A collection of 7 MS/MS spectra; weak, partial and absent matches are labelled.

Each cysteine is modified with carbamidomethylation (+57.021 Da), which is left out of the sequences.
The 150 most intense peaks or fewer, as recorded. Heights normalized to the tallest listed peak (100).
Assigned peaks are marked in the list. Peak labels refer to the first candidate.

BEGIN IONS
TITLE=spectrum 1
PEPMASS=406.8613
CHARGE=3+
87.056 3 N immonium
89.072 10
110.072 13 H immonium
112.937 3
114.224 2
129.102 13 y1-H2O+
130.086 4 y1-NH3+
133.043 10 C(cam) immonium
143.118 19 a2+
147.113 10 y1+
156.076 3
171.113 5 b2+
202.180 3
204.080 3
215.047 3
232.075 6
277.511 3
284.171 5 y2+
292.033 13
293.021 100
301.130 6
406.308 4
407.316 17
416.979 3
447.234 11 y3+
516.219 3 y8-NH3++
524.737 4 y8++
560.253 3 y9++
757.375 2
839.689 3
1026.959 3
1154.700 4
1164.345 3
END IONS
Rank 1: VACNNNVYHK (95%)
Intensity explained: 35%
Taxon: Nematostella vectensis
Order taken from the database: C3-V7

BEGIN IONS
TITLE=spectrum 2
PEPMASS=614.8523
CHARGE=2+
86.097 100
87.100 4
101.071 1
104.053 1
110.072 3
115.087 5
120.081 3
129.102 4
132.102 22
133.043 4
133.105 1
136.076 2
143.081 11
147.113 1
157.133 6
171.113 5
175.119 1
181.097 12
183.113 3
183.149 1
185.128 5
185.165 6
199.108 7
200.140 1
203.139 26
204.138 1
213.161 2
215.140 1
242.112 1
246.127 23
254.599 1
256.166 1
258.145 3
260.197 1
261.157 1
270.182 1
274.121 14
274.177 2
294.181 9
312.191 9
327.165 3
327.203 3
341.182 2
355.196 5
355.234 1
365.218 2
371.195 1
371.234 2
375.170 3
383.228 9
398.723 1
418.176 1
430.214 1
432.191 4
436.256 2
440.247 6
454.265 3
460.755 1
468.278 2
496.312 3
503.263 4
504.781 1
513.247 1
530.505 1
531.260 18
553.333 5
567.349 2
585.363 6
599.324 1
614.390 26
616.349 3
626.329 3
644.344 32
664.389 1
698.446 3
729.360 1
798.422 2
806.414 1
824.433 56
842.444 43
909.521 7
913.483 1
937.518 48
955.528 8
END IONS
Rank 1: unknown

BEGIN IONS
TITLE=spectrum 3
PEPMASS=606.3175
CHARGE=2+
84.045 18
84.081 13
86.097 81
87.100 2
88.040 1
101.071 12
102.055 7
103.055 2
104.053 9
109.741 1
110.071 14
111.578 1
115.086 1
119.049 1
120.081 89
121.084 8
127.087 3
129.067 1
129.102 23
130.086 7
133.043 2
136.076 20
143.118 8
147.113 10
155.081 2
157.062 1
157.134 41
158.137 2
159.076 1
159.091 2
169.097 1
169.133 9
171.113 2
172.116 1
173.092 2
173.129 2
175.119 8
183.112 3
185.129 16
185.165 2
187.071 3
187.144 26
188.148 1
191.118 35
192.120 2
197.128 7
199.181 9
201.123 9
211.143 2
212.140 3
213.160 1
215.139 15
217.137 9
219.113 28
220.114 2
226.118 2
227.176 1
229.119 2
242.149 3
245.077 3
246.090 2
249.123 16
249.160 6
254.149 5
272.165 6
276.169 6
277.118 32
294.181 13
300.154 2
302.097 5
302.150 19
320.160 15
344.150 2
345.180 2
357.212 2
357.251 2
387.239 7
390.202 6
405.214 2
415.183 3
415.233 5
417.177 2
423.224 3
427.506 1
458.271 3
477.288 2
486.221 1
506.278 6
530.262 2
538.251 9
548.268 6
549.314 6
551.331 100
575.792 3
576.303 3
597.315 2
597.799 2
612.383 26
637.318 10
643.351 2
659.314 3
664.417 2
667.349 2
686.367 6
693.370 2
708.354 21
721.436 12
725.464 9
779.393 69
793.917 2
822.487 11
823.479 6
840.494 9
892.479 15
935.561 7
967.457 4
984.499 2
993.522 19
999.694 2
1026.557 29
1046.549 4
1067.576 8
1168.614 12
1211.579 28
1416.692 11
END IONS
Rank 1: none found

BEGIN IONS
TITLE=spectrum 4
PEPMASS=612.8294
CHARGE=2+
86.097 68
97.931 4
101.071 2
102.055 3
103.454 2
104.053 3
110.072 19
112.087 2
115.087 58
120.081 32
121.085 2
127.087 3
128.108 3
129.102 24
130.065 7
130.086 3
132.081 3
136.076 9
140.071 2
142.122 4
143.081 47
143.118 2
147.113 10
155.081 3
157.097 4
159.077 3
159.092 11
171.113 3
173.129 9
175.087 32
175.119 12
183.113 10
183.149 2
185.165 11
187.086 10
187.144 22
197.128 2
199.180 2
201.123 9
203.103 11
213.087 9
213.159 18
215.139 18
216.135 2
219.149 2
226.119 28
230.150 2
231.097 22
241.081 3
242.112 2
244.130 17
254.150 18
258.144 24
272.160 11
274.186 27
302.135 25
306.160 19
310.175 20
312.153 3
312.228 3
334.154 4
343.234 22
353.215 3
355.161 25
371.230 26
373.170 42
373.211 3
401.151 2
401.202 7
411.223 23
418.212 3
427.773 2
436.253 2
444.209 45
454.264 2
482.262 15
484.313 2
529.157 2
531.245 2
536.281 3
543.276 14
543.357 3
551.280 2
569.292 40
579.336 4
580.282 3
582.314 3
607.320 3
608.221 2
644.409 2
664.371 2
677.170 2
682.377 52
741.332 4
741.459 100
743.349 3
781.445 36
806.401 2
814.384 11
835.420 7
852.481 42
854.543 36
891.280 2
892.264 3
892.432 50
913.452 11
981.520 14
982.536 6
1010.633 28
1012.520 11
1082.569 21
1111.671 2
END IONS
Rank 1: not identified

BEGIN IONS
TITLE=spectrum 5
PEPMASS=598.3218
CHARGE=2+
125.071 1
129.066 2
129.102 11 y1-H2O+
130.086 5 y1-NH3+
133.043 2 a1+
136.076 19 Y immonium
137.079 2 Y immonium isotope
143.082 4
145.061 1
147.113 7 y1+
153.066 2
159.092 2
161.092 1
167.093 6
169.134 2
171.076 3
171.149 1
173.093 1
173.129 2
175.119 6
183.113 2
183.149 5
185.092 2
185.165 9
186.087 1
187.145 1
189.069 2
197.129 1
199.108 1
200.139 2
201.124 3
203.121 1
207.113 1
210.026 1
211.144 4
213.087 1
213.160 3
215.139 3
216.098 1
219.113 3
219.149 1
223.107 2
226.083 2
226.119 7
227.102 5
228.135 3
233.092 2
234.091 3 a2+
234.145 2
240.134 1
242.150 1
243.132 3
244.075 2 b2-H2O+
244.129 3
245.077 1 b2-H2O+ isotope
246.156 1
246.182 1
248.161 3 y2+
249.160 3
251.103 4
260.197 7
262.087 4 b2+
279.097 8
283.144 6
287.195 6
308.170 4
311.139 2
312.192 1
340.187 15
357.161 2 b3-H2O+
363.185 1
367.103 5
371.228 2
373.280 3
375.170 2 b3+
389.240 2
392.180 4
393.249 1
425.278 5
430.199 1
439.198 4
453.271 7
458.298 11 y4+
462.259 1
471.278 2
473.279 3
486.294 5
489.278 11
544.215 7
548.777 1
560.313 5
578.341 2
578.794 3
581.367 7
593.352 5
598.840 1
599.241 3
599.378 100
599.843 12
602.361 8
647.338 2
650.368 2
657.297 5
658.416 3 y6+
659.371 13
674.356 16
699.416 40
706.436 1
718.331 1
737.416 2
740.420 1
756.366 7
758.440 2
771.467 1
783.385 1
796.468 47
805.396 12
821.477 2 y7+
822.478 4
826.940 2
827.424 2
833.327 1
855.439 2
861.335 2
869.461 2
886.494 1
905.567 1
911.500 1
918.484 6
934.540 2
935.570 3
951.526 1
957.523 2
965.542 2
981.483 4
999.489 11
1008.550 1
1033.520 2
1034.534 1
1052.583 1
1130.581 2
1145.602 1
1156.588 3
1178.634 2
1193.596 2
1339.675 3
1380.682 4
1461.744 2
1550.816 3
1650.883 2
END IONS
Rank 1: CTLYSIPITK (80%)

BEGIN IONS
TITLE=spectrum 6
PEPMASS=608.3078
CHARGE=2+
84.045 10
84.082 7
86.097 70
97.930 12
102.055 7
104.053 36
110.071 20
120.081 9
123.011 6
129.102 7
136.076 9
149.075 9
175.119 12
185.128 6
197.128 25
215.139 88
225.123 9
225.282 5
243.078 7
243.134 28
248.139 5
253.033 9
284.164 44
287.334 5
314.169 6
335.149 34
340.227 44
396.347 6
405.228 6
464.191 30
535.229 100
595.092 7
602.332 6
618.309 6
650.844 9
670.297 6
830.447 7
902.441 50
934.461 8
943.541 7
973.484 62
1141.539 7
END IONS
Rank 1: unassigned

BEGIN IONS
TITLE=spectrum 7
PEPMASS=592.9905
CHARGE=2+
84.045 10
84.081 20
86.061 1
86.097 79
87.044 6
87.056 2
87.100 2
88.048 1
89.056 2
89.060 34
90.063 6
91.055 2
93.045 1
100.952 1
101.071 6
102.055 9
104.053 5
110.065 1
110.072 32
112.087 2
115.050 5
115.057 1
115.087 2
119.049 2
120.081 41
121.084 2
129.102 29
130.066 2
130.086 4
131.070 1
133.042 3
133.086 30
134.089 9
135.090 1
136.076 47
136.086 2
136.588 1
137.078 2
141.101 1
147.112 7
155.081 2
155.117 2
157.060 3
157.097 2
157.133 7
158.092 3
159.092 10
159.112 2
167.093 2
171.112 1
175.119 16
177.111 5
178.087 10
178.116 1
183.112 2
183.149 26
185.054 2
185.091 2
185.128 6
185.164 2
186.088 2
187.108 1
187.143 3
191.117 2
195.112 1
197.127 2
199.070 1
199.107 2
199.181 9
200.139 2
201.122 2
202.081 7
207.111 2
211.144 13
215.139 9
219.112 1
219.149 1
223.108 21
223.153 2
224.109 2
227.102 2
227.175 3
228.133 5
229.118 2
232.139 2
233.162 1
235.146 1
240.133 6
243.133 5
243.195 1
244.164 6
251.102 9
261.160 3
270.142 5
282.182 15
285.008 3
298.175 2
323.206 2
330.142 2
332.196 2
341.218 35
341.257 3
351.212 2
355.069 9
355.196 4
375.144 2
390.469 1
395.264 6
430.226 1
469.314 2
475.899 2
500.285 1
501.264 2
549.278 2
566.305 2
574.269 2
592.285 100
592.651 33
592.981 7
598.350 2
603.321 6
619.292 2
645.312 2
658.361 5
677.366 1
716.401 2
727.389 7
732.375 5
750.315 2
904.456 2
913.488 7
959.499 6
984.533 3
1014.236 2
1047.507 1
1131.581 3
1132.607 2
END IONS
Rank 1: no confident match

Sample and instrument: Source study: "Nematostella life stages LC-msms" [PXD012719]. The sample was obtained from Nematostella vectensis. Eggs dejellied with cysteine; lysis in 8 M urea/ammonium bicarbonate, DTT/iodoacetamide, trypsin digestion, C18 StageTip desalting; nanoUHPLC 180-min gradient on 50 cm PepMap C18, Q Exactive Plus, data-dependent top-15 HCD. Protease for the digest: trypsin. Processing: isotope clusters collapsed and converted to charge 1; other peaks left as measured.